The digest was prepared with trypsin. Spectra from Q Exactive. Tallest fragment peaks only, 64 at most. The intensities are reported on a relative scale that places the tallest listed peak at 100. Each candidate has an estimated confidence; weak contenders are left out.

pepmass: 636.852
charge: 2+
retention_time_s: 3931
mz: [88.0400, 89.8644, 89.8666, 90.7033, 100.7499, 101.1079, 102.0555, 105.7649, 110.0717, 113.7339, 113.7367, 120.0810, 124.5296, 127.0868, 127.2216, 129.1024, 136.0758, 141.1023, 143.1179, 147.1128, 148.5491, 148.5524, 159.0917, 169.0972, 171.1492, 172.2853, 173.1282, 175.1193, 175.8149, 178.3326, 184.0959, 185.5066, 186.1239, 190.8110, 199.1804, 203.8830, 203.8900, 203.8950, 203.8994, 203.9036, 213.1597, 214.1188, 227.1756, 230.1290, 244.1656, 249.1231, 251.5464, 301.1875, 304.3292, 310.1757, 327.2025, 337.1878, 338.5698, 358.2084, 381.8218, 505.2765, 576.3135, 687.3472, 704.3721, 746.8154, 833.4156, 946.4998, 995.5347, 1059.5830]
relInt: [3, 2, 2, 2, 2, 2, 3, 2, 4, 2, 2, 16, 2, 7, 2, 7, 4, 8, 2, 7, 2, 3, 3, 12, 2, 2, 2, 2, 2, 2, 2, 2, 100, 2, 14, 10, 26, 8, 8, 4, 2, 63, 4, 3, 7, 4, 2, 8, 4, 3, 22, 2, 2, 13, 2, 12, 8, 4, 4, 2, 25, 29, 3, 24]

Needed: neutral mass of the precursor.
1271.689 Da, which is the difference m/z − 1.00728 multiplied by 2.

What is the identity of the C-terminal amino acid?
Lysine (K).

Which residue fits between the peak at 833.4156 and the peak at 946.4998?
Delta = 113.0842; match: leucine or isoleucine (L/I) (residue mass 113.0841).

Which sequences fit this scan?
1. NVIIEQAFGGPK - 0.99

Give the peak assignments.
- immonium K, 101.11
- immonium E, 102.06
- immonium F, 120.08
- y1-H2O, 129.10
- y1, 147.11
- a2, 186.12
- II-CO internal, 199.18
- VI internal, 213.16
- b2, 214.12
- II internal, 227.18
- y2, 244.17
- y3, 301.19
- b3-NH3, 310.18
- b3, 327.20
- y4, 358.21
- y5, 505.28
- y6, 576.31
- y7-NH3, 687.35
- y7, 704.37
- y8, 833.42
- y9, 946.50
- y10, 1059.58